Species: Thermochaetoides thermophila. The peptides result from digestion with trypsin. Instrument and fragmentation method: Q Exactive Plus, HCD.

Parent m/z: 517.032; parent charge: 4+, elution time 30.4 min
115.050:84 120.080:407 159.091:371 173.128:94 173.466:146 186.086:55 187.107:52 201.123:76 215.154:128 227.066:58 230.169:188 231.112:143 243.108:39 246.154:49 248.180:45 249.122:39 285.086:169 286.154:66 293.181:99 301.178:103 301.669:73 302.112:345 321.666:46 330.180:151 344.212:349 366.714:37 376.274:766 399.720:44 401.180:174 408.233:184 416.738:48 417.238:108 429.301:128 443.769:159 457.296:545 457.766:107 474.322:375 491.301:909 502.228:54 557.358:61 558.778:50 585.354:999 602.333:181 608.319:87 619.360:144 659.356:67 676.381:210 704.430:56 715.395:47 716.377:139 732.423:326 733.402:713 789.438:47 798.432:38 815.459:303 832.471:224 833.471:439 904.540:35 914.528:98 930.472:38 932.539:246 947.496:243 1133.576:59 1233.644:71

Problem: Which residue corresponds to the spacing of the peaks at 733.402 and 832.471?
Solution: A gap of 99.069 fits valine (V), residue mass 99.068.

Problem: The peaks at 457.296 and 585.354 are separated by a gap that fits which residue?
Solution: Difference 128.058, in line with glutamine (Q) (residue mass 128.059).

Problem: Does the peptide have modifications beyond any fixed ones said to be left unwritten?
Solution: Yes. Mods: a TMT 6/10/11-plex tag on the N-terminus and a TMT 6/10/11-plex tag on K14.

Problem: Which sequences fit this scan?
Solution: (+229.16)-NIQFTVWDVGGQDK(+229.16)
Match confidence: very high, 99%
Also possible: none close

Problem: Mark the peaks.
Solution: 376.274 [y1], 491.301 [y2], 246.154 [y2 2+], 619.360 [y3], 676.381 [y4], 733.402 [y5], 832.471 [y6], 416.738 [y6 2+], 947.496 [y7], 1133.576 [y8], 344.212 [b1], 457.296 [b2], 585.354 [b3], 732.423 [b4], 833.471 [b5], 932.539 [b6], 1233.644 [b8], 602.333 [y3-NH3], 301.178 [y3-H2O 2+], 301.669 [y3-NH3 2+], 659.356 [y4-NH3], 330.180 [y4-NH3 2+], 716.377 [y5-NH3], 930.472 [y7-NH3], 558.778 [y8-NH3 2+], 715.395 [b4-NH3], 815.459 [b5-H2O], 914.528 [b6-H2O], 429.301 [a2], 557.358 [a3], 704.430 [a4], 904.540 [a6], 115.050 [GG internal], 173.128 [TV-CO internal], 186.086 [GQ internal], 201.123 [TV internal], 231.112 [FT-H2O internal], 243.108 [GGQ internal], 249.122 [FT internal], 286.154 [VW internal], 302.112 [WD internal], 401.180 [VWD internal], 502.228 [TVWD internal], 120.080 [imm F], 159.091 [imm W], 230.169 [whole tag]

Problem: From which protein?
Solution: ADP-ribosylation factor (CTHT_0058060, G0SCQ5, Chaetomium thermophilum), residues 63 to 76.

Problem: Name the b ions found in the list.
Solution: b1, b2, b3, b4, b5, b6 and b8.